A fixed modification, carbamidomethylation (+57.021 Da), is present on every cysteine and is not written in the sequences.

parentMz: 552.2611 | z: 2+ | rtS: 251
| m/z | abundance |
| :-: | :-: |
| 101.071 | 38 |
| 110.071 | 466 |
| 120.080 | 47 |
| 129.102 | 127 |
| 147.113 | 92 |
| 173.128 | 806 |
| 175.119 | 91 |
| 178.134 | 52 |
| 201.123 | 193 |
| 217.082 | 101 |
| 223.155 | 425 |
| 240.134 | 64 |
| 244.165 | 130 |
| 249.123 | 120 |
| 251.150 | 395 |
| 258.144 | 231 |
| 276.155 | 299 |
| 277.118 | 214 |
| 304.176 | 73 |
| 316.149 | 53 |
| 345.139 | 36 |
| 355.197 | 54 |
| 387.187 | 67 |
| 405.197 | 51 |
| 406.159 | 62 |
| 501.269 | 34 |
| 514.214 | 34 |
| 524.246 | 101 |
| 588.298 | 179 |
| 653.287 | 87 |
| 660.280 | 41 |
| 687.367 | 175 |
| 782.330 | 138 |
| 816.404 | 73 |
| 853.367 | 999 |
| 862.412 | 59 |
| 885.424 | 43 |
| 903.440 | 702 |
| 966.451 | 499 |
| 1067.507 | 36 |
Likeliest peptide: HLAEEYGER
Posterior probability: 99%
PTMs: none
Chemical formula: C47H70N14O17
Bonds covered: 6 of 8
Fragment matches:
175.119  y(1)
524.246  y(4)
653.287  y(5)
782.330  y(6)
853.367  y(7)
966.451  y(8)
251.150  b(2)
304.176  b(3)-H2O
223.155  a(2)
110.071  immonium H

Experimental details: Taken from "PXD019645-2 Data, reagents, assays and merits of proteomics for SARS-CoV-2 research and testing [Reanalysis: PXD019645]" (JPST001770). Proteins were cut into peptides with trypsin. Source instrument: Orbitrap Fusion Lumos.